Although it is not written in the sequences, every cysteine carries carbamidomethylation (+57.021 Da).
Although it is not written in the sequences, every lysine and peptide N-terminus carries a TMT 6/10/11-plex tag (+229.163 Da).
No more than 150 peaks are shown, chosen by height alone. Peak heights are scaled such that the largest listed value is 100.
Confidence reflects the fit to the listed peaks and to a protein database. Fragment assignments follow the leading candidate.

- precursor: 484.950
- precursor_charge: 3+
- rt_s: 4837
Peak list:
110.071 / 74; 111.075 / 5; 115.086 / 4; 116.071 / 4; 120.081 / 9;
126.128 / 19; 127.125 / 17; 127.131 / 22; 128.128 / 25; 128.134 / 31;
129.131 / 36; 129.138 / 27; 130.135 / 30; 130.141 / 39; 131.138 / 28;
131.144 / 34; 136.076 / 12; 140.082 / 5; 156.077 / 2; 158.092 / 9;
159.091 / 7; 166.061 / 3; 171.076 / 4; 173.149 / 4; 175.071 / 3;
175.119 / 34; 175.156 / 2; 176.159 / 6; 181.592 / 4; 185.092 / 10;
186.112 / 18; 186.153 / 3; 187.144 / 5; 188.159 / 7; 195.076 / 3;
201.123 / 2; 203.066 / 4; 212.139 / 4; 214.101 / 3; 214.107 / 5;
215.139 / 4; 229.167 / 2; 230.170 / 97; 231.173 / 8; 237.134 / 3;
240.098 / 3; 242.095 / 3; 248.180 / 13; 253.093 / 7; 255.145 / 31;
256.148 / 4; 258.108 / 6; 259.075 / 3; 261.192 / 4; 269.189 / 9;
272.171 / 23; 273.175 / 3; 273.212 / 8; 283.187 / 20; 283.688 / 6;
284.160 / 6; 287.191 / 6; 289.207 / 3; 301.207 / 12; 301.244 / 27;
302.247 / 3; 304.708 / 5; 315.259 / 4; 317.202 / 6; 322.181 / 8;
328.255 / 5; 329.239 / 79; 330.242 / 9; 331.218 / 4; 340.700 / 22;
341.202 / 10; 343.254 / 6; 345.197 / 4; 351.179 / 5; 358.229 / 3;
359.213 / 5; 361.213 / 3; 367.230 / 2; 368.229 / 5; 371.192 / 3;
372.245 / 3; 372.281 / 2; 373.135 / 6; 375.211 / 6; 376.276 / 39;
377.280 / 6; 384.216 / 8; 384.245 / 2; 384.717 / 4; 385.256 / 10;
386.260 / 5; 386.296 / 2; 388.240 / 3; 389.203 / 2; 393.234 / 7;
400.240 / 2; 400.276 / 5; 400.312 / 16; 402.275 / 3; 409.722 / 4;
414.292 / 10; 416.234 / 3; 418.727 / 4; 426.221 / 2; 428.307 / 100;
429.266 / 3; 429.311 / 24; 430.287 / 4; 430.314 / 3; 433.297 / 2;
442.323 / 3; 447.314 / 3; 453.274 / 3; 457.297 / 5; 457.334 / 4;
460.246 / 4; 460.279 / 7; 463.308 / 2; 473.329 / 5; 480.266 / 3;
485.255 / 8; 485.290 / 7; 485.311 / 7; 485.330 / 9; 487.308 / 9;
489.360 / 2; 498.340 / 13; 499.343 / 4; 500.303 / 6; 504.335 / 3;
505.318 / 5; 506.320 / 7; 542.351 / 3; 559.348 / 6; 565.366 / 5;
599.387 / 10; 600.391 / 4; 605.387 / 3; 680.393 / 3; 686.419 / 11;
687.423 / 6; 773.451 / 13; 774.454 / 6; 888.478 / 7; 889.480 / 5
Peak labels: 428.307 = b2; 230.170 = cleaved tag; 329.239 = b1; 110.071 = imm H; 130.141 = reporter; 129.131 = reporter; 175.119 = y1; 131.144 = reporter; 255.145 = y2-NH3; 128.134 = reporter; 130.135 = reporter; 131.138 = reporter; 129.138 = reporter; 301.244 = a1; 128.128 = reporter; 429.311 = b2 13C; 272.171 = y2; 127.131 = reporter; 340.700 = b4^2; 283.187 = b3^2; 126.128 = reporter; 127.125 = reporter; 400.312 = a2; 773.451 = y7; 498.340 = y4; 686.419 = y6; 599.387 = y5; 341.202 = b4^2 13C; 385.256 = y3; 330.242 = b1 13C; 158.092 = y1-NH3; 384.216 = b5^2; 231.173 = cleaved tag 13C; 888.478 = y8; 253.093 = HD internal; 774.454 = y7 13C; 283.688 = b3^2 13C; 687.423 = y6 13C; 375.211 = b5-H2O^2; 386.260 = y3 13C; 889.480 = y8 13C; 565.366 = b3; 111.075 = imm H 13C; 368.229 = y3-NH3; 187.144 = TL-CO internal; 499.343 = y4 13C; 600.391 = y5 13C; 384.717 = b5^2 13C; 203.066 = DS internal; 418.727 = b6-H2O^2; 215.139 = TL internal; 256.148 = y2-NH3 13C; 175.071 = SS internal; 680.393 = b4; 302.247 = a1 13C; 237.134 = VH internal; 430.314 = b2 13C2; 273.175 = y2 13C; 389.203 = SSTL internal
Matches: {"VVHDSSTLLPR": "99%"}
Modifications: only the fixed ones | Theoretical neutral mass: 1451.8299 Da | Cleavages seen: 10 of 10 | Precursor neutral mass: 1451.828 Da | Residues the ladder does not order: none

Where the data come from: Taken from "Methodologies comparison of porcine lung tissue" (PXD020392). Organism(s): Sus scrofa domesticus. Conditions of this sample: material: lung tissue; tmt mix: control and hydrogen sulfide inhalation lung samples; fraction: fraction 4. enzyme=trypsin. Acquisition: HCD on Orbitrap Fusion Lumos.